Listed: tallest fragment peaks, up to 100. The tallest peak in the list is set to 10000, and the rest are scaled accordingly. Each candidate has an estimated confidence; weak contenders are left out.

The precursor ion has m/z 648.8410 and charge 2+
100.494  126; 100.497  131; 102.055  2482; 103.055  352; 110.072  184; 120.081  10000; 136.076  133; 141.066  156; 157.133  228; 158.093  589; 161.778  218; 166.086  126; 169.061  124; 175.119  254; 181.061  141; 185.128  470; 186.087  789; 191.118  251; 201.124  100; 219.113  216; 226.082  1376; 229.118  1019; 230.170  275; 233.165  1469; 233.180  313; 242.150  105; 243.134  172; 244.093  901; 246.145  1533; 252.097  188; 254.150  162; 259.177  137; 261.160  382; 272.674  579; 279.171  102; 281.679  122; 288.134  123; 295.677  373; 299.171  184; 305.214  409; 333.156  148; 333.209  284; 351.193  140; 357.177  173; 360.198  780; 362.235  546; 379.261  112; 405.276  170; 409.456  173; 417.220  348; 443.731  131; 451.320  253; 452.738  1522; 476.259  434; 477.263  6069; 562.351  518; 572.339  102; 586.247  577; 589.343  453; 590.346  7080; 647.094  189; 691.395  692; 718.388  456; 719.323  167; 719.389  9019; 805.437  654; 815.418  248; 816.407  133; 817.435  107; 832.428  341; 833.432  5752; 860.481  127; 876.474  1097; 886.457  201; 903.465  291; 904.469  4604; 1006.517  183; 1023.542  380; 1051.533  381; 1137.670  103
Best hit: (+304.21)-GDLENAFLN (near certain)
Modifications: a TMTpro tag on the N-terminus
Share of listed intensity explained: 82%
Cleavages seen: 7 of 8
Stretches of unproven order: L8-N9
What each peak is: 246.145 -> y2 +LN, 362.235 -> b1 +(+304.21)-G, 477.263 -> b2 +D, 590.346 -> b3 +L, 719.389 -> b4 +E, 833.432 -> b5 +N, 904.469 -> b6 +A, 1051.533 -> b7 +F, 229.118 -> y2-NH3, 572.339 -> b3-H2O, 815.418 -> b5-H2O, 816.407 -> b5-NH3, 886.457 -> b6-H2O, 562.351 -> a3, 691.395 -> a4, 805.437 -> a5, 876.474 -> a6, 1023.542 -> a7, 158.093 -> internal NA-CO, 186.087 -> internal NA, 191.118 -> internal AF-CO, 219.113 -> internal AF, 226.082 -> internal EN-H2O, 233.165 -> internal FL-CO, 243.134 -> internal LE, 244.093 -> internal EN, 261.160 -> internal FL, 333.156 -> internal NAF, 357.177 -> internal LEN, 102.055 -> Imm-E, 120.081 -> Imm-F, 305.214 -> cleaved tag

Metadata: organism=Homo sapiens. Recorded for this sample: strain: PC3; fraction: 5. Protein cleavage by trypsin. The fragmentation method was HCD, and the measurements were made on Q Exactive.